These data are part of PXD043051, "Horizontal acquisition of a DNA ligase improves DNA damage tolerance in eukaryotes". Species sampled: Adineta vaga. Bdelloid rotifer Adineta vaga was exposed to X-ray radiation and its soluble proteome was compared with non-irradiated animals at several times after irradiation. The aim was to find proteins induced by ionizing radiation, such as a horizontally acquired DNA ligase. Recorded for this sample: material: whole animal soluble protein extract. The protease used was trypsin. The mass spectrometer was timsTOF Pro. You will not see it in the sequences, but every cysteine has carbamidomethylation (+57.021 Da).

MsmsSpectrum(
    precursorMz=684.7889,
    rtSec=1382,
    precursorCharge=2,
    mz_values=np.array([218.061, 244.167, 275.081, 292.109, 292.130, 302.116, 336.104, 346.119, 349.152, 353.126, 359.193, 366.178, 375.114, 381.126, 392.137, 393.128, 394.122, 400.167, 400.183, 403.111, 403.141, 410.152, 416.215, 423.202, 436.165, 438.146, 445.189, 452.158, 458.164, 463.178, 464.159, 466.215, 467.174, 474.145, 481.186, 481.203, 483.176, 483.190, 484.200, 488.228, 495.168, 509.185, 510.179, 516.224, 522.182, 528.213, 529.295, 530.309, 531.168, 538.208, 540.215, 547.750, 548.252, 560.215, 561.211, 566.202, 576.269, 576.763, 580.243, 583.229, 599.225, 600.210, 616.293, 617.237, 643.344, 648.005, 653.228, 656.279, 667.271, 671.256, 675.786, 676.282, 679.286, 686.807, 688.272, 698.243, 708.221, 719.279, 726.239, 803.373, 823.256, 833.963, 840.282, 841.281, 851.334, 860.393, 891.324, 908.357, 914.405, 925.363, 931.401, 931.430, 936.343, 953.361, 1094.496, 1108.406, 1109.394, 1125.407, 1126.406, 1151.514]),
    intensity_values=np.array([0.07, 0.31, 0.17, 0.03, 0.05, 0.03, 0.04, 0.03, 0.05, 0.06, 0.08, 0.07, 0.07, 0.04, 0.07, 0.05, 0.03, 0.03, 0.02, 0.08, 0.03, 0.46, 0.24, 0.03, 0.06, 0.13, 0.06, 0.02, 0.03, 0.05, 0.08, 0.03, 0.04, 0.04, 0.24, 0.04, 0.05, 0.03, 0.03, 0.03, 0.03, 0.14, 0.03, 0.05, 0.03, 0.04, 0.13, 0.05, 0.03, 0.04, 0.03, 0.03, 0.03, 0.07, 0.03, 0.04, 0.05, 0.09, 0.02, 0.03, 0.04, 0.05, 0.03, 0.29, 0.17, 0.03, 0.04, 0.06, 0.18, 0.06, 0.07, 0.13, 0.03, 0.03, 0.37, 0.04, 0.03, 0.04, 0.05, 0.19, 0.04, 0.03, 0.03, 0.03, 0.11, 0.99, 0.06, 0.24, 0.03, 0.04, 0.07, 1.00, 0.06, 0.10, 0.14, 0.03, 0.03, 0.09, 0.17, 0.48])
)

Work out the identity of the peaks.
244.17	y2
359.19	y3
416.22	y4
860.39	y8
931.43	y9
466.22	y9++
1094.50	y10
547.75	y10++
1151.51	y11
576.27	y11++
656.28	y12++
218.06	b2
275.08	b3
438.15	b4
509.19	b5
953.36	b9
1125.41	b11
914.41	y9-NH3
936.34	b9-NH3
410.15	a4
481.19	a5
925.36	a9
675.79	precursor-H2O++
676.28	precursor-NH3++
292.13	int GYA
346.12	int ACN
381.13	int CGY
445.19	int ACNV
452.16	int CGYA
548.25	y10++ isotope

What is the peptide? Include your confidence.
GCGYAACNVGDPK (secure, 99%)

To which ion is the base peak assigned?
m/z 931.430 is due to y9, that is, the last 9 residues (AACNVGDPK), charge 1+.

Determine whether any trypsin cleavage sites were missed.
None present.

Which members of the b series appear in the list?
b2, b3, b4, b5, b9 and b11.

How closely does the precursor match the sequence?
Referenced to the computed m/z of 684.7872, the error is +2.5 ppm.